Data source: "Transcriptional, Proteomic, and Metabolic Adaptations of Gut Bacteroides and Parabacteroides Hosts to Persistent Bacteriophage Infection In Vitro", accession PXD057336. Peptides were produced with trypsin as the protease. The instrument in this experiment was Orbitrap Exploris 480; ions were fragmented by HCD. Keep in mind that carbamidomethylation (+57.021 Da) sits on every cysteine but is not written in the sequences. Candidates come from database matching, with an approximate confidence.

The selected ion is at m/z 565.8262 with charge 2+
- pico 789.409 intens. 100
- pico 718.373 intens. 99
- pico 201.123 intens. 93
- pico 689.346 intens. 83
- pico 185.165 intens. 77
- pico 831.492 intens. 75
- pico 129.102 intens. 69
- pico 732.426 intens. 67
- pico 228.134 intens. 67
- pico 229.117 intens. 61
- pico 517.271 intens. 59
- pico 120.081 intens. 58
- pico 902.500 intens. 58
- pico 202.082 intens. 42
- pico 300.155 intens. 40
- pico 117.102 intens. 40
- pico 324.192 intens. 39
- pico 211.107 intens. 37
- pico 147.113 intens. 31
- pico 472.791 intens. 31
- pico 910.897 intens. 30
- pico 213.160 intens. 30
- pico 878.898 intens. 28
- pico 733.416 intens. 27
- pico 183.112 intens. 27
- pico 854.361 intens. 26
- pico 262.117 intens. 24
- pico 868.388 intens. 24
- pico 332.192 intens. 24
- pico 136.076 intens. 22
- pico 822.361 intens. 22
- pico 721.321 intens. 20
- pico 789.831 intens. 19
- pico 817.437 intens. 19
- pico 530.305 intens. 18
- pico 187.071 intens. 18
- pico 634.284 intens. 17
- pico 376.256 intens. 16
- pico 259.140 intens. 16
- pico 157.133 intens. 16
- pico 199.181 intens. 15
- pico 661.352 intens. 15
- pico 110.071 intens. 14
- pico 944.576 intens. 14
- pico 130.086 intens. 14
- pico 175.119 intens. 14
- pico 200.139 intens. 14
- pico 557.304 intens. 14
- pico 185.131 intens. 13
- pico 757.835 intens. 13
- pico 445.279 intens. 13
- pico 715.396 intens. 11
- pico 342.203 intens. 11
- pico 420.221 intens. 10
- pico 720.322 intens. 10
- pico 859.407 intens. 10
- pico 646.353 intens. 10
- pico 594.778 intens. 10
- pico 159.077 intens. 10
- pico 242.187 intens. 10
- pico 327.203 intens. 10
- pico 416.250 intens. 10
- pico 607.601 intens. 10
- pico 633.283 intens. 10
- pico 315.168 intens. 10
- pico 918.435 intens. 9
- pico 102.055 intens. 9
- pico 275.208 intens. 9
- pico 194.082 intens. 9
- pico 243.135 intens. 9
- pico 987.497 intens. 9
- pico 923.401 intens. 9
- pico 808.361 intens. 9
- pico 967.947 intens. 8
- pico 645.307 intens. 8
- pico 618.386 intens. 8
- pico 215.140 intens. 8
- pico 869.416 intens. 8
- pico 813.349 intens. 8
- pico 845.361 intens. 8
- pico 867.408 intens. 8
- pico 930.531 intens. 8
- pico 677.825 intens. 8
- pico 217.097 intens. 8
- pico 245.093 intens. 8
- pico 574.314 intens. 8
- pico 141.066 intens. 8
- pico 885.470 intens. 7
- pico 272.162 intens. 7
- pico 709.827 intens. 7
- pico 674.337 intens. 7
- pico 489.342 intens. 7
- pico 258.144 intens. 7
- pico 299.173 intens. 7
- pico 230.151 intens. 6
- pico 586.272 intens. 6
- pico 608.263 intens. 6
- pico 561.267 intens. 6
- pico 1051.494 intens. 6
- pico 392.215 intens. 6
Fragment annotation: {"y1": 147.113, "y2": 275.208, "y3": 376.256, "y4": 489.342, "y5": 618.386, "y6": 732.426, "y7": 831.492, "y7++": 416.250, "y8": 944.576, "y8++": 472.791, "y9++": 530.305, "b2": 187.071, "b3": 300.155, "y1-H2O": 129.102, "y1-NH3": 130.086, "y6-NH3": 715.396, "a2": 159.077, "a3": 272.162, "E immonium": 102.055}
Top candidate: ADIVNEITKK
Estimated confidence: very strong
Elemental formula: C49H87N13O17
Calculated monoisotopic mass: 1129.6343 Da
Mass error: +3.1 ppm
Backbone bonds with an ion: 9 of 9
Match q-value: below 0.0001
Precursor neutral mass: 1129.638 Da
Likely co-fragmented peptide: EVLAGSEIGQK, charge 2, m/z 565.81; its peaks: b2 229.117, y3 332.192, b3 342.203, y4 445.279, y6 661.352, y7 718.373, y8 789.409